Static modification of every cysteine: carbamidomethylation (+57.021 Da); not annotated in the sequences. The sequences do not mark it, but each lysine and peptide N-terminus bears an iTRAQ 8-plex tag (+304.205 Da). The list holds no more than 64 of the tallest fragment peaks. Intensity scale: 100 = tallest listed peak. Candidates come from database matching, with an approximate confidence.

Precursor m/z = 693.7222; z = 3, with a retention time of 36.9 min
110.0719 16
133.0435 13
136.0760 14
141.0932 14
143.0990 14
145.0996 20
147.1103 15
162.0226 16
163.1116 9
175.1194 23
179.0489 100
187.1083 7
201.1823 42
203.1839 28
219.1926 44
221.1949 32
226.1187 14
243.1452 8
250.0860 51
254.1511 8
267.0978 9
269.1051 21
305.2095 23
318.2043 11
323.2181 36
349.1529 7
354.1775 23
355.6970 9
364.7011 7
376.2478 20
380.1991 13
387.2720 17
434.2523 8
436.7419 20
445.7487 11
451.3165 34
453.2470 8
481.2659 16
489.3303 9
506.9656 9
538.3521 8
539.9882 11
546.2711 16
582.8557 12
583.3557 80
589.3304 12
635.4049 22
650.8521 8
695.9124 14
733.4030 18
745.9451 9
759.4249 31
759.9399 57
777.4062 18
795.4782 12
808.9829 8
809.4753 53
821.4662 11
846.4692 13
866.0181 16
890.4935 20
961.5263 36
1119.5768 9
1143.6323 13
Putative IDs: {"ALEDKPQQVIVAC": "confident"}
Chemical formula: C77[13C]14H155N23[15N]2O27S; Intensity explained: 36%; Bonds covered: 10 of 12; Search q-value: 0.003; Precursor neutral mass: 2078.145 Da; Order not fixed by the main ion series: E3-D4, P6-Q7
Matched peaks:
110.0719 16 ?
133.0435 13 immonium C(cam)
136.0760 14 ?
141.0932 14 ?
143.0990 14 ?
145.0996 20 ?
147.1103 15 ?
162.0226 16 ?
163.1116 9 ?
175.1194 23 ?
179.0489 100 y1
187.1083 7 ?
201.1823 42 ?
203.1839 28 ?
219.1926 44 ?
221.1949 32 ?
226.1187 14 ?
243.1452 8 ?
250.0860 51 y2
254.1511 8 ?
267.0978 9 ?
269.1051 21 ?
305.2095 23 ?
318.2043 11 ?
323.2181 36 ?
349.1529 7 y3
354.1775 23 internal PQQ
355.6970 9 ?
364.7011 7 ?
376.2478 20 b1
380.1991 13 ?
387.2720 17 ?
434.2523 8 ?
436.7419 20 ?
445.7487 11 ?
451.3165 34 ?
453.2470 8 internal PQQV
481.2659 16 ?
489.3303 9 b2
506.9656 9 ?
538.3521 8 ?
539.9882 11 ?
546.2711 16 ?
582.8557 12 ?
583.3557 80 b5++
589.3304 12 ?
635.4049 22 ?
650.8521 8 ?
695.9124 14 b7++
733.4030 18 b4
745.9451 9 ?
759.4249 31 ?
759.9399 57 b8++
777.4062 18 ?
795.4782 12 ?
808.9829 8 ?
809.4753 53 b9++
821.4662 11 ?
846.4692 13 ?
866.0181 16 b10++
890.4935 20 ?
961.5263 36 ?
1119.5768 9 ?
1143.6323 13 ?

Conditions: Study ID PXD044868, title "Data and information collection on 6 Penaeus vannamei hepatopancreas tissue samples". The biological material was derived from Penaeus vannamei. Experimental condition: material: hepatopancreas; treatment: white spot syndrome virus infection; time: 12 h post infection. Enzyme: trypsin. What were the spectra measured on? Q Exactive HF.